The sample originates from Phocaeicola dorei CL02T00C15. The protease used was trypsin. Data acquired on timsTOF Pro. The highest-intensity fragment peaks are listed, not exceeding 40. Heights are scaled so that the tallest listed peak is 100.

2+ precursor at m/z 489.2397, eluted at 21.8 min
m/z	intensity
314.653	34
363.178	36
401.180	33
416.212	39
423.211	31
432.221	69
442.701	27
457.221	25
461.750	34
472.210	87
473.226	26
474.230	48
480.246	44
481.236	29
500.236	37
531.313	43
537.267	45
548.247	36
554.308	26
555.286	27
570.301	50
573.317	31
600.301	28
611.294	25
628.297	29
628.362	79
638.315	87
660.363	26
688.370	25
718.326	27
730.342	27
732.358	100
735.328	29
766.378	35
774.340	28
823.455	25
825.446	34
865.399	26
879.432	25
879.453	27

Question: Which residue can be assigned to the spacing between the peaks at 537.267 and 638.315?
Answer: Gap of 101.048 observed, consistent with residue mass 101.048 for threonine (T).

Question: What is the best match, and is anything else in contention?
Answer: NPQTGAFDK
Reliability: firm, 99%

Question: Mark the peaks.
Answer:
- 480.246: y4
- 537.267: y5
- 638.315: y6
- 766.378: y7
- 432.221: y8++
- 423.211: y8-H2O++

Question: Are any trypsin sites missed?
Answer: Missed cleavages: none.